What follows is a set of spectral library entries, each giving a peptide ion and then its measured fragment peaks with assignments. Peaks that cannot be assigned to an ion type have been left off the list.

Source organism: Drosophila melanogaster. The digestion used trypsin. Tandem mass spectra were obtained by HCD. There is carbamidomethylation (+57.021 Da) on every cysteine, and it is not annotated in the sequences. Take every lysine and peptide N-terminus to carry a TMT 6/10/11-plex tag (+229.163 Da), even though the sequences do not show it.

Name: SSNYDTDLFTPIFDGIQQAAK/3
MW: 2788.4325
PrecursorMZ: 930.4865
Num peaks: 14
120.081 72 imm F
136.076 35 imm Y
230.170 83 whole tag
376.277 36 y1+
447.314 35 y2+
518.279 23 b3+
518.351 36 y3+
646.412 32 y4+
681.347 15 b4+
774.473 28 y5+
796.370 39 b5+
1012.445 100 b7+
1125.531 39 b8+
1272.602 20 b9+
Reliability: confident

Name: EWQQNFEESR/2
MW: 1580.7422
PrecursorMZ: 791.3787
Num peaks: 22
112.087 18 imm R-NH3
120.081 36 imm F
158.093 37 y1-NH3+
159.092 13 imm W
175.119 100 y1+
230.171 87 whole tag
245.125 14 y2-NH3+
262.151 55 y2+
331.219 37 a1+
359.213 59 b1+
391.194 13 y3+
517.297 11 a2+
545.293 25 b2+
645.357 11 a3+
673.352 34 b3+
801.411 24 b4+
909.408 15 y7+
915.454 29 b5+
1037.466 16 y8+
1062.524 11 b6+
1191.565 12 b7+
1223.546 38 y9+
Reliability: confident

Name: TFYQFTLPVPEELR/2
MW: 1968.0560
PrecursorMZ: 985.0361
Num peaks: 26
120.081 31 imm F
136.076 23 imm Y
158.093 17 y1-NH3+
175.119 78 y1+
227.103 29 PE internal
230.171 100 whole tag
288.204 65 y2+
303.224 29 a1+
331.219 70 b1+
356.146 46 PEE internal
417.246 22 y3+
450.293 25 a2+
478.288 56 b2+
613.357 22 a3+
626.315 35 y5-NH3+
641.352 39 b3+
643.343 35 y5+
741.417 18 a4+
769.411 52 b4+
839.464 50 y7+
916.479 29 b5+
952.548 16 y8+
999.517 19 b6-H2O+
1017.529 37 b6+
1053.597 18 y9+
1054.601 20 y9+ iso1
Reliability: confident

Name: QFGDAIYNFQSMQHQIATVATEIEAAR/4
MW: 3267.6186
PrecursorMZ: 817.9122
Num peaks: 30
110.072 26 imm H
120.081 36 imm F
136.076 100 imm Y
158.093 7 y1-NH3+
175.119 23 y1+
230.170 14 whole tag
231.098 7 TE internal
266.125 14 QH internal
278.114 14 YN internal
317.194 16 y3+
358.229 15 b1+
446.237 13 y4+
505.299 7 b2+
559.321 25 y5+
677.347 83 b4+
688.363 13 y6+
720.390 6 a5+
748.385 83 b5+
789.412 30 y7+
833.473 9 a6+
860.449 32 y8+
861.468 64 b6+
959.519 10 y9+
1012.982 8 b15++
1024.533 13 b7+
1060.566 15 y10+
1131.603 22 y11+
1138.576 12 b8+
1244.687 9 y12+
1372.744 8 y13+
Reliability: confident

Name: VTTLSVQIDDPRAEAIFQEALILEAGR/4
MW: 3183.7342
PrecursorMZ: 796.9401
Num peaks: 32
120.081 100 imm F
158.093 14 y1-NH3+
175.119 25 y1+
199.181 11 LI-CO internal
227.176 10 LI internal
230.171 21 whole tag
258.109 10 QE internal
276.135 15 FQ internal
286.151 9 y3-NH3+
303.178 27 y3+
329.239 11 b1+
432.221 26 y4+
454.242 13 PRAE internal
525.279 26 PRAEA internal
531.336 19 b3+
545.305 54 y5+
638.363 30 PRAEAI internal
644.420 20 b4+
658.390 45 y6+
713.442 21 b5-H2O+
731.452 31 b5+
771.474 31 y7+
830.521 13 b6+
842.512 27 y8+
877.981 12 b14++
913.497 49 b15++
942.523 14 y17++
958.581 14 b7+
970.042 31 b16++
1043.583 11 b17++
1044.077 15 b17++ iso1
1301.719 62 b10+
Reliability: confident